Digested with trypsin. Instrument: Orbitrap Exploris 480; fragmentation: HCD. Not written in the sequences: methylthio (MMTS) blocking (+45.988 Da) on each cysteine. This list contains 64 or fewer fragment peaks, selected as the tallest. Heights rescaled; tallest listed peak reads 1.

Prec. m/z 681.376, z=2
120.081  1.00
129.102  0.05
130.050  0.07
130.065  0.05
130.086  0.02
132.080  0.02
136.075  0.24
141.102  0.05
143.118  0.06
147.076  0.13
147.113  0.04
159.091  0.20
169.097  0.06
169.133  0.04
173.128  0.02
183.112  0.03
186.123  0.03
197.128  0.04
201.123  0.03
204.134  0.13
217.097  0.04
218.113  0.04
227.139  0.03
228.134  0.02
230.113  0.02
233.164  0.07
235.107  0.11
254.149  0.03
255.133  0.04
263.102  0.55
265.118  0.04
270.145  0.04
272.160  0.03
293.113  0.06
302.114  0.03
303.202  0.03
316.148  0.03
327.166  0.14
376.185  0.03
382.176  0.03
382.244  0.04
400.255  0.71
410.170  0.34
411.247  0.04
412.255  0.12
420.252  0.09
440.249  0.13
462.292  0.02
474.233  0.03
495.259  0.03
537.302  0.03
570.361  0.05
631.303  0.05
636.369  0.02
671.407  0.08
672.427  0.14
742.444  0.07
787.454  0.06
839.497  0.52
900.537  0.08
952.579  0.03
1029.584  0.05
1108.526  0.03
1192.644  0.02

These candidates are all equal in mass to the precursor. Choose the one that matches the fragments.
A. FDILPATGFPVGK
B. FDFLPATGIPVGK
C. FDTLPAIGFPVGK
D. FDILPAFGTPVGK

Selected: B, FDFLPATGIPVGK. Matched b and y ion counts: 6 for A, 12 for B, 5 for C and 6 for D.

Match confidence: 0.99
Fragment matches:
120.081 → immonium F
400.255 → y4
263.102 → b2
839.497 → y9
410.170 → b3
327.166 → internal PATG
204.134 → y2
440.249 → internal PATGI
235.107 → a2
420.252 → y9 2+
671.407 → y7
742.444 → y8
169.097 → internal PA
141.102 → internal PA-CO
570.361 → y6
129.102 → y1-H2O
382.244 → y4-H2O
169.133 → internal PV-CO
197.128 → internal PV
270.145 → internal PAT
147.113 → y1
411.247 → y9-H2O 2+
272.160 → internal TGI
303.202 → y3
376.185 → internal DFL
952.579 → y10
382.176 → a3
186.123 → y2-H2O
254.149 → internal PVG
537.302 → internal PATGIP
130.086 → y1-NH3
230.113 → internal ATG